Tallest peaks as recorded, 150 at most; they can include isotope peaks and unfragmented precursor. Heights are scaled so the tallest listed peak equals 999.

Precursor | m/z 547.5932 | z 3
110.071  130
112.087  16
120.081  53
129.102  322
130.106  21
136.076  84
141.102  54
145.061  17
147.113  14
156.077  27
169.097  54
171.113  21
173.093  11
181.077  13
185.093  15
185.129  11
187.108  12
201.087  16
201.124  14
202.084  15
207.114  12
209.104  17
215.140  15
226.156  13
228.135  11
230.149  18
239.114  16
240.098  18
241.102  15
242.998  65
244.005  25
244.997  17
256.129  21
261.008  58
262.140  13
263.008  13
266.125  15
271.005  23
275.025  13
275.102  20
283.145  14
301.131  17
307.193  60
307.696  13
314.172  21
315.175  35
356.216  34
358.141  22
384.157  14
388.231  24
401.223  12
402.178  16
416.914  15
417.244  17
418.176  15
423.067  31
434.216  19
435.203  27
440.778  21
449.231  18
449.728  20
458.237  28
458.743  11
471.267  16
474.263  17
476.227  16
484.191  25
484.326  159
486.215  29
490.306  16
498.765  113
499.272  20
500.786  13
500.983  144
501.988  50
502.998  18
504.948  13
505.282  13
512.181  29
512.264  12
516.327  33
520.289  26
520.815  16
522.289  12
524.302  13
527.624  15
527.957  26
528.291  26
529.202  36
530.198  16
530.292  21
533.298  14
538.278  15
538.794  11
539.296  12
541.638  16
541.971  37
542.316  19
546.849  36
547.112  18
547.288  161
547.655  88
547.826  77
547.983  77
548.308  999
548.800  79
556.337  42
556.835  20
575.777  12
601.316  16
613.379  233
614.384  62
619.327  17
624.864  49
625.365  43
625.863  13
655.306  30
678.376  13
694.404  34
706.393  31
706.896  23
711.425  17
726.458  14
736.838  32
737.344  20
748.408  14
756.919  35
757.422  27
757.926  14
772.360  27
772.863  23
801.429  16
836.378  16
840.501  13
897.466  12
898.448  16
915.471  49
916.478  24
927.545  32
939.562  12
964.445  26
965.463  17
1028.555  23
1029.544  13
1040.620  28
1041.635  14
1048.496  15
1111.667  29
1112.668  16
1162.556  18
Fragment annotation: Imm-Y at 136.076 | a2 at 141.102 | b2 at 169.097 | Imm-F at 120.081 | y8-H2O at 915.471 | y12²⁺ at 736.838 | y11²⁺ at 655.306 | y8-H2O²⁺ at 458.237 | y13²⁺ at 772.360 | y8-H2O M+1 at 916.478 | y13²⁺ M+1 at 772.863 | y12²⁺ M+1 at 737.344 | y4 at 434.216 | y10 at 1162.556 | y4-NH3²⁺ at 209.104 | Imm-R-NH3 at 112.087 | y9 at 1048.496 | y2 at 262.140 | y8-H2O²⁺ M+1 at 458.743 | y3-H2O²⁺ at 173.093
Assignment: PAYFNDSQRQATKD
Confidence: 90%
Calculated mass: 1639.7590 Da
Precursor error: -0.8 ppm
Backbone bonds with an ion: 7 of 13
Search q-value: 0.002
Precursor neutral mass: 1639.758 Da

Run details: The study's record names Escherichia coli and Homo sapiens. Conditions of this sample: strain: A549; material: cells. Prep note: protease digestion skipped. MS2 spectra: HCD, acquired on Orbitrap Exploris 480.